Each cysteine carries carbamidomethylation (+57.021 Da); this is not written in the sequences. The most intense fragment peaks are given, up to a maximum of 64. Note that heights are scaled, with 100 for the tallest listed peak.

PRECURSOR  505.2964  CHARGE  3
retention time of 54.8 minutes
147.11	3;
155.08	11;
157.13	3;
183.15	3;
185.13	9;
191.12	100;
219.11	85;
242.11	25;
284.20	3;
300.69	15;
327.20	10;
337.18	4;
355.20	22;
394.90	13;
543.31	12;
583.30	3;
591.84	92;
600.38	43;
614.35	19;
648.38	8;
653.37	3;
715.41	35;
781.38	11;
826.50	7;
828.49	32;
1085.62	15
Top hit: AFLPGSLIDTRPVK
Chance of being right: 0.99
Mods: none
Elemental formula: C70H116N18O19
Mass error: +0.6 ppm
Explained intensity: 87%
Bond coverage: 7 of 13
Neutral mass: 1512.867 Da
Residues whose order the peaks leave open: A1-F2, G5-L7, T10-V13
Peak labels: 191.12 a2 | 591.84 y11²⁺ | 219.11 b2 | 600.38 y5 | 715.41 y6 | 828.49 y7 | 242.11 int PGS | 355.20 int LPGS | 300.69 y5²⁺ | 1085.62 y10 | 394.90 y11³⁺ | 543.31 y10²⁺ | 155.08 int PG | 648.38 y12²⁺ | 147.11 y1 | 583.30 int PGSLID

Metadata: Digestion: trypsin. The mass spectrometer was Q Exactive.